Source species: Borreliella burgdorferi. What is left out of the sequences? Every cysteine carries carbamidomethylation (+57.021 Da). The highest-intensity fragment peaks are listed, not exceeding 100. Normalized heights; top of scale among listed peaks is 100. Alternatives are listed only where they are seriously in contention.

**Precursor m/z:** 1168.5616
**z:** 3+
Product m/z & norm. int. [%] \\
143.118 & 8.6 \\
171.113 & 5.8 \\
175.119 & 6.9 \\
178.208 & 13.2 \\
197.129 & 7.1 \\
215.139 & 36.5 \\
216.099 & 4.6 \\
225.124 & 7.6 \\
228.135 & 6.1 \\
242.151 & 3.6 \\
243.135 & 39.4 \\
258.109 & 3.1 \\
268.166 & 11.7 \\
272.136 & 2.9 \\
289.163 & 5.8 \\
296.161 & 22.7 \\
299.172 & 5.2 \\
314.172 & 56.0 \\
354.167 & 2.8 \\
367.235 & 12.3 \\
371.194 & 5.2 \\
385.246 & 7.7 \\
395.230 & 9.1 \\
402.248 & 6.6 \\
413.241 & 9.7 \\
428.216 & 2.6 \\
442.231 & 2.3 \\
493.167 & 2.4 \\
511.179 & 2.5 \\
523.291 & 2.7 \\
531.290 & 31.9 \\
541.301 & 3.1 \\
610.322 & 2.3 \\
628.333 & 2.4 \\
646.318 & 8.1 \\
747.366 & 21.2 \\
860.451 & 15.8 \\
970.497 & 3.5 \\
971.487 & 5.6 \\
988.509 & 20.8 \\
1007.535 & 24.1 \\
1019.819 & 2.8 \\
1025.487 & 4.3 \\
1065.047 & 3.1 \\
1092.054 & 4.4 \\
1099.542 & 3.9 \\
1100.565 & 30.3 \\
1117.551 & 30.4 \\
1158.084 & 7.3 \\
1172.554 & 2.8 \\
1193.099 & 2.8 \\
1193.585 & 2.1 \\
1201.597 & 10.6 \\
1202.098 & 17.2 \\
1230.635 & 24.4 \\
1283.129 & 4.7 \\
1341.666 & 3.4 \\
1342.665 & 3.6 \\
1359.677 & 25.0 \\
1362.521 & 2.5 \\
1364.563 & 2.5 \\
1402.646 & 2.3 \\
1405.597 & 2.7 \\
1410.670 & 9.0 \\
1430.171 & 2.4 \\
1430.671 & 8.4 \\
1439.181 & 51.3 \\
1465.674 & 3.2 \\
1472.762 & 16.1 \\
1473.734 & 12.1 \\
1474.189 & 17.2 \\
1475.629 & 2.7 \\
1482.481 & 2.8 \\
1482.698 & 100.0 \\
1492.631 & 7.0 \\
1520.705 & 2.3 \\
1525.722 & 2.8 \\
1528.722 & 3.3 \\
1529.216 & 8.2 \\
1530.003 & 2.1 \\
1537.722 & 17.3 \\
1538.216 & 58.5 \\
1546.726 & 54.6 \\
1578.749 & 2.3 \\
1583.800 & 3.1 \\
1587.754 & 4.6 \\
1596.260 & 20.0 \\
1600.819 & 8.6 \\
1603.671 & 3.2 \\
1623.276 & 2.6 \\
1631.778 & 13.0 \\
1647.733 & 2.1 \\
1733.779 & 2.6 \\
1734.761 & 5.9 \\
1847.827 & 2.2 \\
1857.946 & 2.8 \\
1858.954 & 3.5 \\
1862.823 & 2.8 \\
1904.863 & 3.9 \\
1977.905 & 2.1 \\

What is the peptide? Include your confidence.
(-18.01)-ELAVQSGNGTYSDADRGSIQIEIEQLTDEINR
How sure: secure, 99%
Lower-ranked matches: -

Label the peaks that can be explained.
int(AV-CO) = 143.12, int(AV) = 171.11, y1 = 175.12, a2 = 197.13, int(LT) = 215.14, int(QS) = 216.10, b2 = 225.12, int(VQ) = 228.14, int(IQ) = 242.15, int(IE) = 243.14, int(EQ) = 258.11, a3 = 268.17, y2-NH3 = 272.14, y2 = 289.16, b3 = 296.16, int(AVQ) = 299.17, a4 = 367.24, int(QIE) = 371.19, b4 = 395.23, y3 = 402.25, b5 = 523.29, y4 = 531.29, b6 = 610.32, y5 = 646.32, y6 = 747.37, y7 = 860.45, y8-H2O = 970.50, y8-NH3 = 971.49, y8 = 988.51, y17++ = 1007.54, y18++ = 1065.05, y19-NH3++ = 1092.05, y9-H2O = 1099.54, y19++ = 1100.57, y9 = 1117.55, y20++ = 1158.08, y21++ = 1201.60, y21++ iso1 = 1202.10, y10 = 1230.64, y22++ = 1283.13, y11-H2O = 1341.67, y11-H2O iso1 = 1342.67, y11 = 1359.68, y25-NH3++ = 1410.67, y26-NH3++ = 1439.18, y12 = 1472.76, y27-NH3++ = 1482.70, y28-NH3++ = 1546.73, y13-NH3 = 1583.80, y29-NH3++ = 1596.26, y13 = 1600.82, y30-NH3++ = 1631.78, y16 = 1857.95, y16 iso1 = 1858.95

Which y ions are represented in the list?
y1, y2, y3, y4, y5, y6, y7, y8, y9, y10, y11, y12, y13, y16, y17, y18, y19, y20, y21 and y22.

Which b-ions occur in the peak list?
b2, b3, b4, b5 and b6.

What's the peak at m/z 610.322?
The peak at m/z 610.322 is b6: the first 6 residues (ELAVQS), charge 1+.